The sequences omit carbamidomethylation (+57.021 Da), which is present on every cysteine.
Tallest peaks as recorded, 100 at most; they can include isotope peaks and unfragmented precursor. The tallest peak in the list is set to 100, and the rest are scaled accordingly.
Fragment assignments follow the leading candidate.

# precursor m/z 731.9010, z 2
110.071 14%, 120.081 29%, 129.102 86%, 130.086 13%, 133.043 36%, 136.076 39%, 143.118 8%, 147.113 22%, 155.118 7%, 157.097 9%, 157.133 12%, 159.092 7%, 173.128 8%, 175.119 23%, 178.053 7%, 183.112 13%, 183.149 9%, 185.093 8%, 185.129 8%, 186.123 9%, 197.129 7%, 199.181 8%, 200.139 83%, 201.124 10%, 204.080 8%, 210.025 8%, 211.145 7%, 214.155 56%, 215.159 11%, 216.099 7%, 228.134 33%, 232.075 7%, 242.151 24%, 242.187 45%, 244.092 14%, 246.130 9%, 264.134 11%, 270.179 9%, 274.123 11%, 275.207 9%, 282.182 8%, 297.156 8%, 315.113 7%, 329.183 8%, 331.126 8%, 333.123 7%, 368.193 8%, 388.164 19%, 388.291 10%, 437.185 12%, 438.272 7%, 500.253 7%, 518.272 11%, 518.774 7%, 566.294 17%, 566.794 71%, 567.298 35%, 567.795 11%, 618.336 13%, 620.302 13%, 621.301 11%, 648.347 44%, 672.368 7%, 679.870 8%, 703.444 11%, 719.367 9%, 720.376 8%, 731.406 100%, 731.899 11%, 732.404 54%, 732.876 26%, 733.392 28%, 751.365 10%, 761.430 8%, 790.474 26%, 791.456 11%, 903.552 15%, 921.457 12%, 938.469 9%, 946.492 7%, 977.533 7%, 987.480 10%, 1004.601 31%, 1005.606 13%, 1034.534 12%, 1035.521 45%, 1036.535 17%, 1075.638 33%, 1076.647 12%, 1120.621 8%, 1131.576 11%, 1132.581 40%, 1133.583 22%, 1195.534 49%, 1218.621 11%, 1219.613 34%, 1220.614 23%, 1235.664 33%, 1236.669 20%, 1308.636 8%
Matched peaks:
129.102 y1-H2O
200.139 a2
133.043 imm. C(cam)
1235.664 y11
228.134 b2
1075.638 y10
1004.601 y9
790.474 y7
147.113 y1
1236.669 y11 M+1
388.164 b3
903.552 y8
618.336 y11^2
130.086 y1-NH3
1005.606 y9 M+1
1076.647 y10 M+1
731.899 p^2
388.291 y3
275.207 y2
333.123 internal CAT
315.113 internal CAT-H2O
Proposed peptides: {"NLCATLSSLDIKK": "firm"}
Calculated mass: 1461.7861 Da | Error: +0.9 ppm | Intensity explained: 28% | Bond coverage: 8 of 12 | From protein: EIF3j (GEV33_010329, A0A8J6HE67) | Protein positions: 165-177 | Organism: Tenebrio molitor | Observed mass: 1461.787 Da | Order not fixed by the main ion series: N1-L2, S7-D10

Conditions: The sample derives from Tenebrio molitor. Conditions of this sample: material: ovary; time: 1 days post-eclosion. Protease for the digest: trypsin. The spectra come from Q Exactive HF, and fragmentation was by HCD.